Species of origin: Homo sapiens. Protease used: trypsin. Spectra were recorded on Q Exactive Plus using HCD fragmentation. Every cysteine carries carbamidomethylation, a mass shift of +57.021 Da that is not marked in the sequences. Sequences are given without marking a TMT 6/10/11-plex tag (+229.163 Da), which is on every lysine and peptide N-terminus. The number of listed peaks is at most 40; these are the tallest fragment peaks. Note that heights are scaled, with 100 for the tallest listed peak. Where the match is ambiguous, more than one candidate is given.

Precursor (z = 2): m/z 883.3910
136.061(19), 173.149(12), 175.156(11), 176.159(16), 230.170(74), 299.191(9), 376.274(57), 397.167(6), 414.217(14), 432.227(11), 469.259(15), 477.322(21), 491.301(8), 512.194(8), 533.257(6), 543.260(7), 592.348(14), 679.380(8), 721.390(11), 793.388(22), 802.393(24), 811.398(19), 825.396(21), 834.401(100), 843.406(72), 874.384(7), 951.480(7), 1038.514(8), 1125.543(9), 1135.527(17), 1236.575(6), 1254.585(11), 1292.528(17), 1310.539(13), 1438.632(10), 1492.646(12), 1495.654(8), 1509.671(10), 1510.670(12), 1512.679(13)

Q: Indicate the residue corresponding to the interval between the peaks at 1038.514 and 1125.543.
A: A gap of 87.029 fits serine (S), residue mass 87.032.

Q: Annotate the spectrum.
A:
| m/z | ion |
|---|---|
| 230.170 | whole tag |
| 376.274 | y1 |
| 397.167 | b1 |
| 414.217 | b2-H3PO4 |
| 491.301 | y2 |
| 512.194 | b2 |
| 543.260 | b3-H3PO4 |
| 592.348 | y3 |
| 721.390 | y4 |
| 834.401 | prec-H3PO4++ |
| 874.384 | prec-H2O++ |
| 951.480 | y6 |
| 1038.514 | y7 |
| 1125.543 | y8 |
| 1236.575 | y9-H2O |
| 1254.585 | y9 |
| 1292.528 | b10-H3PO4 |

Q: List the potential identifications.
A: S(+79.97)DESSTEETDK 99%

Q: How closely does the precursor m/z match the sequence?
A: The m/z should be 883.3927 in theory, so the error is -1.9 ppm.

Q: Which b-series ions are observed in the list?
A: b1 and b2.